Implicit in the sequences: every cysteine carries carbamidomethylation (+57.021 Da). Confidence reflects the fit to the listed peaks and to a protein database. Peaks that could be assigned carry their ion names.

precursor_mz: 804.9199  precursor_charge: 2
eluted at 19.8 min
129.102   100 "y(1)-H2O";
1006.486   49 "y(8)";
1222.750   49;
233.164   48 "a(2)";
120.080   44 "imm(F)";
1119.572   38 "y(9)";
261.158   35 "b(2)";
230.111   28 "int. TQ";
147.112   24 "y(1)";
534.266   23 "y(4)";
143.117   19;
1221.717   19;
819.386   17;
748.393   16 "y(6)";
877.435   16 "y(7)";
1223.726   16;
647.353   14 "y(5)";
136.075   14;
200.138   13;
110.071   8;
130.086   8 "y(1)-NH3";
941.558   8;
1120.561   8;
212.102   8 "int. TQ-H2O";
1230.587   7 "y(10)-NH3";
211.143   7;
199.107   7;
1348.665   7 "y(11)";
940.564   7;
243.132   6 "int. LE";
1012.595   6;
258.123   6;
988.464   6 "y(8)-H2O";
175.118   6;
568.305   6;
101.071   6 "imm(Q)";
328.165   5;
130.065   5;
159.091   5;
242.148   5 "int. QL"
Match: LFTQLEETLCNLK (0.99)
Mods: only the fixed ones
Mass error: +1.5 ppm
Cleavages seen: 8 of 12
Taxon: Dictyostelium discoideum
Order not shown by the fragments: L1-F2, T3-Q4, C10-L12

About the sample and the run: Species in the dataset: Dictyostelium discoideum and Salmonella enterica subsp. enterica serovar Typhimurium str. 14028S. Sample conditions: fraction: gel slice 3. Peptides were generated by digestion with trypsin. MS/MS on Q Exactive, fragmentation by HCD.